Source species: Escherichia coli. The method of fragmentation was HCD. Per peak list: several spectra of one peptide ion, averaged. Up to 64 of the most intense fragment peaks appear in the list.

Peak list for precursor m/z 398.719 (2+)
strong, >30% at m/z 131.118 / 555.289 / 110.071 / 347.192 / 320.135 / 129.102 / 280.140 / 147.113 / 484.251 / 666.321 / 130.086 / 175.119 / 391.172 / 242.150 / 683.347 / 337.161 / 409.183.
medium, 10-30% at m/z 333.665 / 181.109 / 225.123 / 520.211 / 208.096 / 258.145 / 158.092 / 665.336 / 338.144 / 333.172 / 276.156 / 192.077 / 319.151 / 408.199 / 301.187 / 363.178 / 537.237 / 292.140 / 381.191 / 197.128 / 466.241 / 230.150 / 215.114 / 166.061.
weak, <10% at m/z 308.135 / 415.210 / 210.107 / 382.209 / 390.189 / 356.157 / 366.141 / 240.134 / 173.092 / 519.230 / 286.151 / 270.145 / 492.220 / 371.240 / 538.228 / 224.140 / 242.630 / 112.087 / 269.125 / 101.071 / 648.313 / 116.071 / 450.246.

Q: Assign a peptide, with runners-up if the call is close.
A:
#1 LQAHAEK (prob. 99%)

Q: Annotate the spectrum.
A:
555.289 y5
110.071 imm. H
347.192 y3
320.135 internal HAE-H2O
129.102 y1-H2O
280.140 internal AHA
147.113 y1
484.251 y4
666.321 y6-NH3
130.086 y1-NH3
242.150 b2
683.347 y6
337.161 internal QAH
409.183 internal AHAE
333.665 y6-NH3++
225.123 b2-NH3
258.145 y2-H2O
665.336 y6-H2O
338.144 internal HAE
333.172 y6-H2O++
276.156 y2
408.199 internal QAHA
466.241 y4-H2O
224.140 b2-H2O
242.630 y4++
101.071 imm. Q
450.246 b4

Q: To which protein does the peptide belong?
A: Agmatinase (speB, P60651), residues 105 to 111.

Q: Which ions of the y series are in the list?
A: y1, y2, y3, y4, y5 and y6.

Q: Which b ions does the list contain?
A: b2 and b4.